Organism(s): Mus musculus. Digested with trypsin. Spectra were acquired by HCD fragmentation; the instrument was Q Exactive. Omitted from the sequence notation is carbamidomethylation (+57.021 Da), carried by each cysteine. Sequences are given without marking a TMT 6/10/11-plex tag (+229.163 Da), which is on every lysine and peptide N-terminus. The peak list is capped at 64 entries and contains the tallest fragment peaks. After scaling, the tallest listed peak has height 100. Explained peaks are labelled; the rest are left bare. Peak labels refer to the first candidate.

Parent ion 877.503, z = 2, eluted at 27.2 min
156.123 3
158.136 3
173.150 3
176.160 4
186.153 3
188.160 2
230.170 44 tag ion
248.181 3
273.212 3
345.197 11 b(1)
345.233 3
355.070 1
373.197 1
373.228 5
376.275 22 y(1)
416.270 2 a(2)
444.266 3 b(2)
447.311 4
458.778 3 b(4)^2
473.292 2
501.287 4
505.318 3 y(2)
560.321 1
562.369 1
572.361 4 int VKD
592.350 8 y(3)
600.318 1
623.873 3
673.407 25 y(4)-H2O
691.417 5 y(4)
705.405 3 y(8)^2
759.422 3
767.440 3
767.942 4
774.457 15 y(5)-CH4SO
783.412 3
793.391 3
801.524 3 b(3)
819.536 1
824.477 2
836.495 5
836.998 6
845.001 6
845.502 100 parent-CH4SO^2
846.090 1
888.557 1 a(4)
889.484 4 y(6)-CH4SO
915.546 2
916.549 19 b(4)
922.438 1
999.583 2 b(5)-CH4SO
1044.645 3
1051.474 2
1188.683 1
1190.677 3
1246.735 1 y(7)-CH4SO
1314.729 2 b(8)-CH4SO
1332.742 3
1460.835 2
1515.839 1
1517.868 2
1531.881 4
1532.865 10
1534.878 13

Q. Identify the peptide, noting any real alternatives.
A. DVKDM[+15.9949]VSEK
How sure: 99%
Runners-up: nothing close

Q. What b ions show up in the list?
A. b1, b2, b3 and b4.

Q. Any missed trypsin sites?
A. 1, on the C-terminal side of K3.

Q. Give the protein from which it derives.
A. Nebulin (Neb, A0A571BF58), residues 5945 to 5953.

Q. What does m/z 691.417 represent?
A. That's y(4) at m/z 691.417, in other words the last 4 residues (VSEK), charge 1+.